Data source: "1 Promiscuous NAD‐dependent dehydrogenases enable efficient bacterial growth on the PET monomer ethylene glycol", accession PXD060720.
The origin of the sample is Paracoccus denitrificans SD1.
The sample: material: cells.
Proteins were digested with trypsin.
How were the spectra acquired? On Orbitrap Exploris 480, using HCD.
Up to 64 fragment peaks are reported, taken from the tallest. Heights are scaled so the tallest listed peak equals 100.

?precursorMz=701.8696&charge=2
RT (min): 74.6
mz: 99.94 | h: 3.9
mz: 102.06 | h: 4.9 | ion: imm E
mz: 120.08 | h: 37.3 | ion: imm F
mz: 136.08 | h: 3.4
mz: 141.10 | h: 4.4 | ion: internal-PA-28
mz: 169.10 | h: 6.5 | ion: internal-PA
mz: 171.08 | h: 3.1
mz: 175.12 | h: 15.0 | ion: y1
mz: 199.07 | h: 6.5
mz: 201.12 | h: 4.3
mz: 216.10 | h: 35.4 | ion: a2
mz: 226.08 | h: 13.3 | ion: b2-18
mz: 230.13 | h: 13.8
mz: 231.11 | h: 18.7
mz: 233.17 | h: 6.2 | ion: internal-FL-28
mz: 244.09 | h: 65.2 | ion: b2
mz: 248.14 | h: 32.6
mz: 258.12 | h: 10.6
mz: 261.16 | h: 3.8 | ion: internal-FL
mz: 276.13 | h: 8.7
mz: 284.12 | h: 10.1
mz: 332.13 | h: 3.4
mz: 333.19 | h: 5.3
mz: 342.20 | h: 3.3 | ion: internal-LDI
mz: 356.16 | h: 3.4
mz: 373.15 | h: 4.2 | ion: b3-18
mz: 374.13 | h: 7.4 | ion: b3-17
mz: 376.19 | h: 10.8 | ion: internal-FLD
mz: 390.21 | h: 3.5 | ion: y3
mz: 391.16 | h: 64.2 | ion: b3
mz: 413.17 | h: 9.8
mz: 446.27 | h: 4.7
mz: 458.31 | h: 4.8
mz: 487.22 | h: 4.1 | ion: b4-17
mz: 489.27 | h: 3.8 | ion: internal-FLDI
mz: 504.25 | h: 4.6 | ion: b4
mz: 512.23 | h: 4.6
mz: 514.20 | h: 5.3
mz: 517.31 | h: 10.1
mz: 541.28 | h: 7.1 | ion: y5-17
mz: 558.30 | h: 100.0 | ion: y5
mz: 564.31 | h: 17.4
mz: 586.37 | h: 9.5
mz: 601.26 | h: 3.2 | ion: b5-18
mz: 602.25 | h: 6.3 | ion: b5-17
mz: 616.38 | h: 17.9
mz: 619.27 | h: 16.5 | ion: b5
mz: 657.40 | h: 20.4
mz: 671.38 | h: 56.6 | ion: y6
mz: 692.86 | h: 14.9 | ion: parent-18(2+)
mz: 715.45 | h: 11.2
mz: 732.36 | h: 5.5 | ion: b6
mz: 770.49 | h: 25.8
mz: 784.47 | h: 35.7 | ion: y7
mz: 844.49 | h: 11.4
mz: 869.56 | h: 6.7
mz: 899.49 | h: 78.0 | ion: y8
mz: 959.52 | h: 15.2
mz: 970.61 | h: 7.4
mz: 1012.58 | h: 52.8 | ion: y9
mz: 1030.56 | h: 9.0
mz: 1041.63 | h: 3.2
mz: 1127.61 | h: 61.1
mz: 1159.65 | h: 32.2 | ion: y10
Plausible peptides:
1. NEFLDILPASQR - 0.99
Modified residues: none
Elemental formula: C62H99N17O20
Matched intensity: 65%
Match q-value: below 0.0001
From protein: Glucose-1-phosphate adenylyltransferase (glgC, A1BAE7)
Neutral mass: 1401.725 Da
Residues whose order the peaks leave open: N1-E2, P8-A9, S10-Q11
Likely also present: TNDEAGDGTTTATVLAQAIVR (3+), giving y4 458.31, y5 586.37, y6 657.40, y7 770.49, y8 869.56, y9 970.61, y10 1041.63